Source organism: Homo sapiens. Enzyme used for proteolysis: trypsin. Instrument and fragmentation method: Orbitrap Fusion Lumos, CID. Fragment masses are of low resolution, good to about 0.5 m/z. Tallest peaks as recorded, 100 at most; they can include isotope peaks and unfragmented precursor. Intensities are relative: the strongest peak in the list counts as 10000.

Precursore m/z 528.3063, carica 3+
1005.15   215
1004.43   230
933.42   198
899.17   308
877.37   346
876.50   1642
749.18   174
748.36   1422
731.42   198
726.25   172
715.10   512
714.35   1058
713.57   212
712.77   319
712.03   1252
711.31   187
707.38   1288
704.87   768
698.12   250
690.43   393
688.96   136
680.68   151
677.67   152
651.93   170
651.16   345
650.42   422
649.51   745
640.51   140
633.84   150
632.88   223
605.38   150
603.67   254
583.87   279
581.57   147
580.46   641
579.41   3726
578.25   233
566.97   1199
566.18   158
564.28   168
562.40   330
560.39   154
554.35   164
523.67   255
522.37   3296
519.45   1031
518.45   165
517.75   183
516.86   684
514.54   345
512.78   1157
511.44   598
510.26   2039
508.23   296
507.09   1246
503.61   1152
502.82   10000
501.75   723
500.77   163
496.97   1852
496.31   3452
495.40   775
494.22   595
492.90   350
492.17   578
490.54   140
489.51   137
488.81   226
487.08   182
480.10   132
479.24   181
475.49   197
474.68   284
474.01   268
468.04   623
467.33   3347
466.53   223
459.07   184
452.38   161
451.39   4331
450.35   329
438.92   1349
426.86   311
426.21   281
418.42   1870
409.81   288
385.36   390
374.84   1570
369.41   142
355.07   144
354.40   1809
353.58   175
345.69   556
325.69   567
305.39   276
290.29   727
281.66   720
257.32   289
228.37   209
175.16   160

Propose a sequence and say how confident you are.
(tmtpro)-SEQVQGAQK(tmtpro)
Confidence: 0.99
Not ruled out: none

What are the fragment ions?
  451.39 y1
  579.41 y2
  707.38 y4
  354.40 y4^2
  418.42 y5^2
  649.51 b3
  748.36 b4
  374.84 b4^2
  876.50 b5
  438.92 b5^2
  467.33 b6^2
  1004.43 b7
  502.82 b7^2
  566.97 b8^2
  562.40 y2-17
  522.37 parent-18^3
  452.38 y1 13C
  580.46 y2 13C
  749.18 b4 13C
  877.37 b5 13C